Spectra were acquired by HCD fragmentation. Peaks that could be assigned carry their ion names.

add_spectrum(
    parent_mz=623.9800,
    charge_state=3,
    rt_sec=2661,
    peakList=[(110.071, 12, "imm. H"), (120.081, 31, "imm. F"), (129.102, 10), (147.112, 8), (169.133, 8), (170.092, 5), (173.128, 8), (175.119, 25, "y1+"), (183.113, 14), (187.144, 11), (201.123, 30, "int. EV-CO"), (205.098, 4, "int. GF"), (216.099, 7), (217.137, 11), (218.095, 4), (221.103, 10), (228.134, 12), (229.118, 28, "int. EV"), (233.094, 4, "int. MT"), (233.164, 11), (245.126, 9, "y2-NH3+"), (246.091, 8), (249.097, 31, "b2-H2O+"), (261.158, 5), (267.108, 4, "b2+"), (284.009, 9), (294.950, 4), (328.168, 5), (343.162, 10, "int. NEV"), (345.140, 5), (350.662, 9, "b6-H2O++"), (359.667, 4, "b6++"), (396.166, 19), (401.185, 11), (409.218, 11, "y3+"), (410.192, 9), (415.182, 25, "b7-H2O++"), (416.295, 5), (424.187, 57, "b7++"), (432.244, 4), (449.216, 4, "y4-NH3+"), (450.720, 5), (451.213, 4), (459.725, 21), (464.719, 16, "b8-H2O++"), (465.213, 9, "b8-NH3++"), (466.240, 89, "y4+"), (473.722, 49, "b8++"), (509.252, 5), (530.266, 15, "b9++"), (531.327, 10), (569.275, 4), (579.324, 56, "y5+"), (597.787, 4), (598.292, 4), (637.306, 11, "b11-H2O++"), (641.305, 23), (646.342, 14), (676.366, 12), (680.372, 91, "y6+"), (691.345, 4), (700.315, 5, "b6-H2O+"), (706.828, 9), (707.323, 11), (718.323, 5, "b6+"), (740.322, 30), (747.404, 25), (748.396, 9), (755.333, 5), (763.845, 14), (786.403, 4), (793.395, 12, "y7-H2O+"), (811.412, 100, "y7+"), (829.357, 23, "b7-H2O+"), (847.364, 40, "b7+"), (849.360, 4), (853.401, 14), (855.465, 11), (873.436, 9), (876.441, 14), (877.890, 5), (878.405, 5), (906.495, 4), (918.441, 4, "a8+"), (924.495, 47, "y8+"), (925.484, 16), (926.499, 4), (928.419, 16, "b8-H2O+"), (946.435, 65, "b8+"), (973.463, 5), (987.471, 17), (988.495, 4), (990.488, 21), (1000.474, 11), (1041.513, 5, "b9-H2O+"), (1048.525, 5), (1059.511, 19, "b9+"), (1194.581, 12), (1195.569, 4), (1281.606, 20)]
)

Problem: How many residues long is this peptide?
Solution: Number of residues: 16.

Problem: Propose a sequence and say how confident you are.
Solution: EHIHSNEVIMTIGFSR (confidence 0.99)

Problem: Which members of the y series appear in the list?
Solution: y1, y3, y4, y5, y6, y7 and y8.

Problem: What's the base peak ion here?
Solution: Peak m/z 811.412 -> y7+: the last 7 residues (MTIGFSR), charge 1+.

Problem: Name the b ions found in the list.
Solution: b2, b6, b7, b8 and b9.